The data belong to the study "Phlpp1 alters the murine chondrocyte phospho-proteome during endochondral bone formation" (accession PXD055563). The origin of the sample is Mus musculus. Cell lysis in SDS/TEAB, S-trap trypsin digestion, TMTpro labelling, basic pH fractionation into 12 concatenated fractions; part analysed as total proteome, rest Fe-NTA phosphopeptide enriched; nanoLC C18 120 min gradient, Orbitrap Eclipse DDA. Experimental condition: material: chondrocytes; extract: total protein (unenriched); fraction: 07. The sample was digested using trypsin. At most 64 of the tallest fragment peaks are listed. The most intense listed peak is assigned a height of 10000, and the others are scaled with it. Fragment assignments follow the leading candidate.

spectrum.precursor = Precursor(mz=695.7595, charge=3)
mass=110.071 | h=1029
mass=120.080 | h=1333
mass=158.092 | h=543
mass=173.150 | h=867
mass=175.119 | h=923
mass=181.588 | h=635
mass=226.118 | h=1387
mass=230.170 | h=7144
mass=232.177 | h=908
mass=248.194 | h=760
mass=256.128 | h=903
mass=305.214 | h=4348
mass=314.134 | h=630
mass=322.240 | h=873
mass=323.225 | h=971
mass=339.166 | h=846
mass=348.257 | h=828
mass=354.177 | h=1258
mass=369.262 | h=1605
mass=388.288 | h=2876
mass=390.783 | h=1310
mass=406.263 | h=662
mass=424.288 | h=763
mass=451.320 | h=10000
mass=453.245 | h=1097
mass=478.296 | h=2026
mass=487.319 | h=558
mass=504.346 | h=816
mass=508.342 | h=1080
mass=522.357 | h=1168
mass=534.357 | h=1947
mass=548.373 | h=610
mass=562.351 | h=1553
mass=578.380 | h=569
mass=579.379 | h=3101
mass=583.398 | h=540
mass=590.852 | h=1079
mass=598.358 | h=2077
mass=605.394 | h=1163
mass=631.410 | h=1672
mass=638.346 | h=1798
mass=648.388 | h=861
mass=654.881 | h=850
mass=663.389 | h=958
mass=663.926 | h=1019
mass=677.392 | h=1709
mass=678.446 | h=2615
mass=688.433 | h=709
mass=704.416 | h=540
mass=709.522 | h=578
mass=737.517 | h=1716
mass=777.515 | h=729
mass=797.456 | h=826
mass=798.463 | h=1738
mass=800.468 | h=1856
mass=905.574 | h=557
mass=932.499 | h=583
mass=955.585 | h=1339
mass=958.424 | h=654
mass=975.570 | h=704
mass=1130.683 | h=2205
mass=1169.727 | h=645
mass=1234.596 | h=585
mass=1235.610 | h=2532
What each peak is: {"451.320": "y1 +K[+304.2071]", "579.379": "y2 +Q", "678.446": "y3 +V", "777.515": "y4 +V", "905.574": "y5 +Q", "1130.683": "y7 +PQ", "737.517": "b1 +[+304.2071]-K[+304.2071]", "369.262": "b1 2+", "955.585": "b2 +W[+31.9898]", "478.296": "b2 2+", "590.852": "b4 2+ +PQ", "654.881": "b5 2+ +Q", "704.416": "b6 2+ +V", "562.351": "y2-NH3", "709.522": "a1", "354.177": "internal PQQ", "453.245": "internal PQQV", "305.214": "whole tag"}
Shortlist:
* [+304.2071]-K[+304.2071]W[+31.9898]PQQVVQK[+304.2071] - 90%
Calculated mass: 2084.2564 Da
Explained intensity: 40%
Cleavages seen: 7 of 8
From protein: High mobility group protein HMGI-C (Hmga2, P52927)
Protein positions: 82-90
Protein's organism: Mus musculus
Observed mass: 2084.257 Da
Stretches of unproven order: P3-Q4